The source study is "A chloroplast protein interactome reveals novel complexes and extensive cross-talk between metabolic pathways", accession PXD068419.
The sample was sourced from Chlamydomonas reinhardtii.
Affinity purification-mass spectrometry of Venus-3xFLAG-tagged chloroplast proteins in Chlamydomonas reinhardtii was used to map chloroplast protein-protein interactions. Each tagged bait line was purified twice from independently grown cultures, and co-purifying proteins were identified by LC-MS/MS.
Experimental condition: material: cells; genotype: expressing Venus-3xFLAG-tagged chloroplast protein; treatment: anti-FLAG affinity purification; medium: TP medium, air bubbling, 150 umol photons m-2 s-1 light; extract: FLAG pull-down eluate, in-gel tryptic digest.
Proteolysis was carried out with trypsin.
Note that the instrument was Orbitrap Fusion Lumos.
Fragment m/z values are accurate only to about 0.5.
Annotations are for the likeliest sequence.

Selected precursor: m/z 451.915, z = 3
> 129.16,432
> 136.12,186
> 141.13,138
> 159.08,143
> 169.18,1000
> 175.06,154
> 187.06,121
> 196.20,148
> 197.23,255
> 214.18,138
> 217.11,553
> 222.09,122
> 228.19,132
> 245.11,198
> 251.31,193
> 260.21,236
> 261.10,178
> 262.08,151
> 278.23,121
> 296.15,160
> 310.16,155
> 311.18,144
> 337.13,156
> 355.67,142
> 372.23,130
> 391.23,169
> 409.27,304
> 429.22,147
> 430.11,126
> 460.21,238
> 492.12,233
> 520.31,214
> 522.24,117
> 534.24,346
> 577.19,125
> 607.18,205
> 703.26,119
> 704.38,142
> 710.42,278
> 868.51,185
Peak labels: 261.10 (y2+ +NK), 460.21 (y4+ +AQ), 710.42 (y6+ +HL), 355.67 (y6++), 868.51 (y8+ +SA), 245.11 (b2+ +IM), 129.16 (y1-H2O+), 217.11 (a2+), 391.23 (y7++ or b7++)
First choice: IMQISAHLAQNK
ID confidence: firm
Formula: C58H100N18O17S
Bonds covered: 5 of 11
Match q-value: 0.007
Source protein: 30S ribosomal protein S15 (CHLRE_06g264300v5, A8HWZ8)
Protein's organism: Chlamydomonas reinhardtii
Measured neutral mass: 1352.723 Da
Residues whose order the peaks leave open: I1-M2, Q3-I4, S5-A6, H7-L8, A9-Q10, N11-K12